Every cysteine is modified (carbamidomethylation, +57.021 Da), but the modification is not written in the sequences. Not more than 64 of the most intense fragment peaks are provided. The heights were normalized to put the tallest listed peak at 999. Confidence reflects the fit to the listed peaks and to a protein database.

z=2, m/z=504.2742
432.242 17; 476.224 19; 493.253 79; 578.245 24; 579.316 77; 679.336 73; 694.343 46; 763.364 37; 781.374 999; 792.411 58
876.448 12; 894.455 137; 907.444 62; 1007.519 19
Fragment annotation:
432.24  y4
579.32  y5
694.34  y6
781.37  y7
894.46  y8
763.36  y7-H2O
876.45  y8-H2O
Best candidate: LISDFLDGK, probability 0.99
PTMs: none | Theoretical neutral mass: 1006.5335 Da | Error: +0.3 ppm | Cleavages seen: 5 of 8 | Precursor neutral mass: 1006.534 Da

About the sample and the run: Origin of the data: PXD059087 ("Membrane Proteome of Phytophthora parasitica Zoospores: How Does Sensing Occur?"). Sample species: Phytophthora nicotianae. Sample details: material: zoospore cell body membrane fraction; time: zoospore stage; medium: V8 liquid medium, then 2% water agar for 7 days, zoospores released in water; extract: membrane-enriched (Mem-PER), SDS-PAGE gel band in-gel tryptic digest. The digesting enzyme was trypsin. The instrument in this experiment was timsTOF Pro.